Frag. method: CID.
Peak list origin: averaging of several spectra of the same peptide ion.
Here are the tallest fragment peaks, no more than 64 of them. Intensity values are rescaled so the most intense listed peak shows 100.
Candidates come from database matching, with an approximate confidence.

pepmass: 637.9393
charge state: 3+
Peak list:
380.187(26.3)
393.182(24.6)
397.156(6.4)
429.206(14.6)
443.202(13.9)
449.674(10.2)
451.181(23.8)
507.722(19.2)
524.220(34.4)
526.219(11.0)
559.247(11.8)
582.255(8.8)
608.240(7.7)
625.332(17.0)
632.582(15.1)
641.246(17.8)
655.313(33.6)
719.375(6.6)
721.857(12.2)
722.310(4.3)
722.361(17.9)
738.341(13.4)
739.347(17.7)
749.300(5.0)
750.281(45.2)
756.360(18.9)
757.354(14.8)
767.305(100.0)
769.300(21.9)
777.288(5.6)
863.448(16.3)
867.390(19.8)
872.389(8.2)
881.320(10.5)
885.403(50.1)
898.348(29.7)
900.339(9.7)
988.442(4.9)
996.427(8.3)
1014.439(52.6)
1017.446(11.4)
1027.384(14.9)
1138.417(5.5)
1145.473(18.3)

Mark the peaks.
393.18 y3 +MSR, 524.22 y4 +M, 767.31 y6 +QD, 898.35 y7 +M, 449.67 y7^2+, 1027.38 y8 +E, 380.19 b3 +LEH, 655.31 b5 +FQ, 756.36 b6 +T, 885.40 b7 +E, 443.20 b7^2+, 1014.44 b8 +E, 507.72 b8^2+, 1145.47 b9 +M, 749.30 y6-18, 750.28 y6-17, 881.32 y7-17, 1138.42 y9-18, 738.34 b6-18, 867.39 b7-18, 996.43 b8-18, 757.35 b6 isotope

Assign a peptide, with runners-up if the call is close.
LEHFQTEEMQDMMSR
Match confidence: 99%

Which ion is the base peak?
What appears at m/z 767.305 is y6, namely the last 6 residues (QDMMSR), charge 1+.

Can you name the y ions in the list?
y3, y4, y6, y7 and y8.

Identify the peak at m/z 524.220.
m/z: 524.220 | Ion: y4 | Description: the last 4 residues (MMSR), charge 1+

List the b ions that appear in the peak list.
b3, b5, b6, b7, b8 and b9.